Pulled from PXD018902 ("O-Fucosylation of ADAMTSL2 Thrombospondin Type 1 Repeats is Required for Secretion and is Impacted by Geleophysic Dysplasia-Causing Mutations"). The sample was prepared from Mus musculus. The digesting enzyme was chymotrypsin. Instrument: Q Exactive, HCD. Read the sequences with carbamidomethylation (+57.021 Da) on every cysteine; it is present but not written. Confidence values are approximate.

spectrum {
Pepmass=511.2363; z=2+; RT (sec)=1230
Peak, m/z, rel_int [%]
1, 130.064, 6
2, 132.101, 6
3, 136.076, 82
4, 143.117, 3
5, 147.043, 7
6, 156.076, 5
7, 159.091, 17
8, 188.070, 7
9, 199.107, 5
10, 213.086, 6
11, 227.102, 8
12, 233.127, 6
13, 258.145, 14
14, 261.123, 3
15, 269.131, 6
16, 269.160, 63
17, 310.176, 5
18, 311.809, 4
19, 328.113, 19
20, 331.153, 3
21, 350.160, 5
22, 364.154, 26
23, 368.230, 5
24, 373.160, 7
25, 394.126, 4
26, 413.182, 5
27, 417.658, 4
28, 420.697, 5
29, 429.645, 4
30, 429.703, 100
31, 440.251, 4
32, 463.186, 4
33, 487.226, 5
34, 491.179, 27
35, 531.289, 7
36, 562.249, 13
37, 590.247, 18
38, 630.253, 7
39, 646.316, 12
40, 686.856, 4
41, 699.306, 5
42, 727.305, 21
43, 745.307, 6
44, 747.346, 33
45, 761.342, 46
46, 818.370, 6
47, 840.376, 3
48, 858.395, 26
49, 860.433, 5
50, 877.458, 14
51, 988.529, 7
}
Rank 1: YPDDYVHI
Confidence: firm
Mods: none
Molecular formula: C48H64N10O15
Calculated monoisotopic mass: 1020.4553 Da
Explained intensity: 64%
Backbone bonds with an ion: 7 of 7
From protein: ADAMTS-like protein 2 (Adamtsl2, Q7TSK7)
Neutral mass: 1020.458 Da
Specificity: one end was not made by the enzyme
Order taken from the database: none
Marked peaks: y1 132.101; y2 269.160; y3 368.230; y4 531.289; y5 646.316; y6 761.342; y7 858.395; y7^2+ 429.703; b2 261.123; b4 491.179; y7-18 840.376; y7-18^2+ 420.697; a2 233.127; internal-PD 213.086; internal-PDD 328.113; internal-DDY 394.126; internal-PDDYV 590.247; internal-PDDYVH 727.305; imm Y 136.076